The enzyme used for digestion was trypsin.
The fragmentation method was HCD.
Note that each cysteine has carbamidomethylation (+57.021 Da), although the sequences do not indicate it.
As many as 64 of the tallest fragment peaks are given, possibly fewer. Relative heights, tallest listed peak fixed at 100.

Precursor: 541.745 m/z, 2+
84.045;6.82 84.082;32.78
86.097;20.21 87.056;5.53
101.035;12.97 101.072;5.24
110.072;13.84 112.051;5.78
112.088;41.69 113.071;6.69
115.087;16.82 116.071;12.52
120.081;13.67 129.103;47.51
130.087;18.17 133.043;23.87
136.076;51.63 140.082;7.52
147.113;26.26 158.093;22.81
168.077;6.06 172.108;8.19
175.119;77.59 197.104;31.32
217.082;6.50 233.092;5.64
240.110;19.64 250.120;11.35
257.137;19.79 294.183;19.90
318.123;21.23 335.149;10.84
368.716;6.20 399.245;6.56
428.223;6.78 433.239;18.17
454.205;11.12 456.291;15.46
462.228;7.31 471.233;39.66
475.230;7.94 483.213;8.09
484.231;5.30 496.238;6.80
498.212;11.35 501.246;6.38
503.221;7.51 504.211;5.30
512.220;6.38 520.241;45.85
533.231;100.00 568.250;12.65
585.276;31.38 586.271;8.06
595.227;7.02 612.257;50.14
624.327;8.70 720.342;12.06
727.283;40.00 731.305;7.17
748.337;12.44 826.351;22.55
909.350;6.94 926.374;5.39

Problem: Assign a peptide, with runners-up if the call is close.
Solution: (+43.01)-GRVDNYCR (0.99)

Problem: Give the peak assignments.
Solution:
p-NH3^2: 533.231
y1: 175.119
imm(Y): 136.076
y4: 612.257
imm(R-NH3): 112.088
y5: 727.283
b4: 471.233
b5: 585.276
imm(C(cam)): 133.043
y1-NH3: 158.093
y6: 826.351
y2-NH3: 318.123
b2: 257.137
b2-NH3: 240.110
b1: 101.035
b5-NH3: 568.250
b6: 748.337
a6: 720.342
y3: 498.212
b4-NH3: 454.205
y2: 335.149
y7-NH3^2: 483.213
b6-NH3: 731.305
y4-NH3: 595.227
imm(N): 87.056

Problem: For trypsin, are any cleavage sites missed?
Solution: The sequence shows 1: after R2.

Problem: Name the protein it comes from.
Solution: HLA class II histocompatibility antigen, DR beta 3 chain (HLA-DRB3, P79483), residues 102 to 109.

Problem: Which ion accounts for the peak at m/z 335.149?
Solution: The ion at m/z 335.149 is y2, corresponding to the last 2 residues (CR), charge 1+.